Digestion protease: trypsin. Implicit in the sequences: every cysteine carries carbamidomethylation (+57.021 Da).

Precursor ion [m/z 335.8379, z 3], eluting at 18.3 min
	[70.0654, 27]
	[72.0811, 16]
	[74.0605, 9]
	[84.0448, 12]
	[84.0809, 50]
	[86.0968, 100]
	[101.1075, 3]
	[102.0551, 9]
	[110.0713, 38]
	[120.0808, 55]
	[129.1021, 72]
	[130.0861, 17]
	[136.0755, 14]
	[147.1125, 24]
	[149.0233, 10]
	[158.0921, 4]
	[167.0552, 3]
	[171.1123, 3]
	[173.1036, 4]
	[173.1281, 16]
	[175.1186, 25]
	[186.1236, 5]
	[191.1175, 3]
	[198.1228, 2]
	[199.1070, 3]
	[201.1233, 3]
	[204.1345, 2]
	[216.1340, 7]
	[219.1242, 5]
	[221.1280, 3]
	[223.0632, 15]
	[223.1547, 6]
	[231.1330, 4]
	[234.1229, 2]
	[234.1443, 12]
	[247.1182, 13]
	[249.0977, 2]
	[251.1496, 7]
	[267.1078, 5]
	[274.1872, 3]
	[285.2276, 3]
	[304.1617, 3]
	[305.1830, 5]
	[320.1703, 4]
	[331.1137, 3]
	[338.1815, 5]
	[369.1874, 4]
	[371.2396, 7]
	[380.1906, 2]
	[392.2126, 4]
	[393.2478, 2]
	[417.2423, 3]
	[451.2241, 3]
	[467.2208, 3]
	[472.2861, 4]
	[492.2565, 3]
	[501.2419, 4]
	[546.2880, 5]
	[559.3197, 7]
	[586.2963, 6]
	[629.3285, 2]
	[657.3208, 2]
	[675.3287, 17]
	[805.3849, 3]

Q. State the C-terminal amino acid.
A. K, lysine.

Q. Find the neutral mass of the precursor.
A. In daltons, 1004.492, from (m/z − 1.00728) × 3.

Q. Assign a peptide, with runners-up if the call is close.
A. SLHEFSASK (confidence 0.99)

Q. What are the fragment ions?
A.
y1: 147.1125
y1++: 74.0605
y2: 234.1443
y3: 305.1830
y4: 392.2126
y7: 805.3849
b2: 201.1233
b3: 338.1815
b4: 467.2208
y1-H2O: 129.1021
y1-NH3: 130.0861
y2-H2O: 216.1340
y8-NH3++: 451.2241
b3-H2O: 320.1703
a2: 173.1281
LH-CO internal: 223.1547
HE-H2O internal: 249.0977
LH internal: 251.1496
HE internal: 267.1078
LHE internal: 380.1906
imm E-H2O: 84.0448
imm K-NH3: 84.0809
imm L/I: 86.0968
imm K: 101.1075
imm E: 102.0551
imm H: 110.0713
imm F: 120.0808

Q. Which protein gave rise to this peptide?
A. Putative leucine-rich repeat-containing protein (G4VF95), residues 135 to 143.

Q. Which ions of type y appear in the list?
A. y1, y2, y3, y4 and y7.

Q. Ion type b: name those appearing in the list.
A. b2, b3 and b4.

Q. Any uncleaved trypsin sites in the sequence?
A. None present.